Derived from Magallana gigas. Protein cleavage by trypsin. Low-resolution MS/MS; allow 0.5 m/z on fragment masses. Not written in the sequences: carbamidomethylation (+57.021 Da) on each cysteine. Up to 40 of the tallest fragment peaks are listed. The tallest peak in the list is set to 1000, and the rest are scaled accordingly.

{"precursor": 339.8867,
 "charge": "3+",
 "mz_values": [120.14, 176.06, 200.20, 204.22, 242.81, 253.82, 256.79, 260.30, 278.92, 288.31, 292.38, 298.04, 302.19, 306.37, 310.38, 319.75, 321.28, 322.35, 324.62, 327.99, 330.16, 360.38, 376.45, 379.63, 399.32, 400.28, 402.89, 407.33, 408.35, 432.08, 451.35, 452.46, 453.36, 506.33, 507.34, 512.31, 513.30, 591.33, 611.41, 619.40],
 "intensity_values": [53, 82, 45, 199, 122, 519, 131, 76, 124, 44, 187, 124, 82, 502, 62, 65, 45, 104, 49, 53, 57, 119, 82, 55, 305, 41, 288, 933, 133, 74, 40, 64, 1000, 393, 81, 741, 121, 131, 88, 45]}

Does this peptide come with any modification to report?
The answer is no.

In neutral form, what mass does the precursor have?
Applying (m/z − 1.00728) × 3 yields 1016.638 Da.

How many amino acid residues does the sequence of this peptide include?
9 residues.

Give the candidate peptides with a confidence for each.
KNVGLVFLK
Confidence in the match: very high, 99%

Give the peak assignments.
- y2, 260.30
- y3, 407.33
- y3^2+, 204.22
- y4, 506.33
- y4^2+, 253.82
- y5, 619.40
- y5^2+, 310.38
- b4, 399.32
- b4^2+, 200.20
- b5, 512.31
- b5^2+, 256.79
- b6, 611.41
- b6^2+, 306.37
- Imm-F, 120.14
- b4 isotope, 400.28
- y3 isotope, 408.35
- y4 isotope, 507.34
- b5 isotope, 513.30

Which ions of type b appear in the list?
b4, b5 and b6.

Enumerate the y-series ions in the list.
y2, y3, y4 and y5.